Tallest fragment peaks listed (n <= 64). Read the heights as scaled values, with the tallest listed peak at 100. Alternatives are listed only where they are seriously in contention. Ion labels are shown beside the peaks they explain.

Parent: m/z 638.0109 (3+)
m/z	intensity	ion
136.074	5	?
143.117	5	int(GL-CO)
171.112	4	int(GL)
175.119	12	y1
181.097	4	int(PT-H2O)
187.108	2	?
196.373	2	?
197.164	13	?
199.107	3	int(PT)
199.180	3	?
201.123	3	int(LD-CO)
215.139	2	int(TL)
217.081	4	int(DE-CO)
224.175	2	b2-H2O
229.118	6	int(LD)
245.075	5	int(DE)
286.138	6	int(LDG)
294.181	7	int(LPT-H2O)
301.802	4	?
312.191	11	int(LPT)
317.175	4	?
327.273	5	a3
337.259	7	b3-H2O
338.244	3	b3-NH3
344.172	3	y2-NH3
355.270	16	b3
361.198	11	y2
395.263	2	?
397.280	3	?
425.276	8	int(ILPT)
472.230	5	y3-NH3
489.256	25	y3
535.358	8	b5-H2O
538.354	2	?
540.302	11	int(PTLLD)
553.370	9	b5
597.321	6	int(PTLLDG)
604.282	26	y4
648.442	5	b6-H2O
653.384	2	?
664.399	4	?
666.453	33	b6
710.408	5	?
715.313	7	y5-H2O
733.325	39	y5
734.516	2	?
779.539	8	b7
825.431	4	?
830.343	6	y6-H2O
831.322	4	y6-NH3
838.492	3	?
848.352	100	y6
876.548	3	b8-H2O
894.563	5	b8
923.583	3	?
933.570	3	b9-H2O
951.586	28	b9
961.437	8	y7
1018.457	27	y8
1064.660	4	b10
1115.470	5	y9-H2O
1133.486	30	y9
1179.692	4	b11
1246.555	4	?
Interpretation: KILPTLLDGLDEDQWR, 0.99
Mods: none | Calculated mass: 1911.0102 Da | Intensity explained: 89% | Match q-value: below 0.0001 | From protein: eIF-2-alpha kinase activator GCN1 (SMACR_07644, A0A8S8ZWV6) | Residues: 1492-1507 | Species: Sordaria macrospora | Neutral mass: 1911.011 Da | Order not fixed by the main ion series: K1-L3, P4-T5

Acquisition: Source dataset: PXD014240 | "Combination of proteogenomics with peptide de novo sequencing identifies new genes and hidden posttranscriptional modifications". Origin (species): Sordaria macrospora. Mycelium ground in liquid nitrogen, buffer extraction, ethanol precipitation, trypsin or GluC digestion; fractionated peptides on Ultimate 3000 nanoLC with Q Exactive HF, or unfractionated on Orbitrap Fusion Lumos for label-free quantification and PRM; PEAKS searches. Proteins were digested with trypsin.